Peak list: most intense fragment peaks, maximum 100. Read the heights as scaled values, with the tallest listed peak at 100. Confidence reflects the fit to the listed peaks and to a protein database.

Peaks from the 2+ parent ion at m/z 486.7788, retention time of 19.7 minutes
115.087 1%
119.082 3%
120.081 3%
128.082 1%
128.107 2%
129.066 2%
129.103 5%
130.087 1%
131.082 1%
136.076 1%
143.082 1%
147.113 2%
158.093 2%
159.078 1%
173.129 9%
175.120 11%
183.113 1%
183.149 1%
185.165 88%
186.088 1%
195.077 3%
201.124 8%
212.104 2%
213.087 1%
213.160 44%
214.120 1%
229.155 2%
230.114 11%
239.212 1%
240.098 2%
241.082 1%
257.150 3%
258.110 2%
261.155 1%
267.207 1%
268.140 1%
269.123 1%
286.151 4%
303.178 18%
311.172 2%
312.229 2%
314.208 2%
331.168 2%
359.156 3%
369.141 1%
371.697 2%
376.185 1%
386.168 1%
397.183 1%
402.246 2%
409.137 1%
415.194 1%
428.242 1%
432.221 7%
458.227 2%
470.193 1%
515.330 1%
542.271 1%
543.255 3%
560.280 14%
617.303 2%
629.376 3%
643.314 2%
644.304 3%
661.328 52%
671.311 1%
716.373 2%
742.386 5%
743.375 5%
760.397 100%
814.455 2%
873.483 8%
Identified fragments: 175.120 -> y1 +R, 303.178 -> y2 +Q, 432.221 -> y3 +E, 560.280 -> y4 +Q, 661.328 -> y5 +T, 331.168 -> y5++, 760.397 -> y6 +V, 873.483 -> y7 +I, 213.160 -> b2 +VI, 312.229 -> b3 +V, 158.093 -> y1-NH3, 286.151 -> y2-NH3, 415.194 -> y3-NH3, 542.271 -> y4-H2O, 543.255 -> y4-NH3, 643.314 -> y5-H2O, 644.304 -> y5-NH3, 742.386 -> y6-H2O, 743.375 -> y6-NH3, 371.697 -> y6-H2O++, 428.242 -> y7-H2O++, 185.165 -> a2, 173.129 -> internal VT-CO, 183.113 -> internal VT-H2O, 201.124 -> internal VT, 212.104 -> internal TQ-H2O, 230.114 -> internal TQ, 240.098 -> internal QE-H2O, 258.110 -> internal QE, 314.208 -> internal IVT, 359.156 -> internal TQE, 386.168 -> internal QEQ, 458.227 -> internal VTQE
Peptide candidates:
* VIVTQEQR | 99%
Modifications: none
Mass error: +3.1 ppm
Explained intensity: 87%
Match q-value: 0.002
Protein: Phosphoenolpyruvate carboxykinase, cytosolic [GTP] (PCK1, P35558)
Location: 93-100
Neutral mass: 971.543 Da
Termini: one end was not made by the enzyme
Residues whose order the peaks leave open: none

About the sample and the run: Sample: Homo sapiens. The protease here was trypsin. Acquisition details: instrument Q Exactive, fragmentation HCD.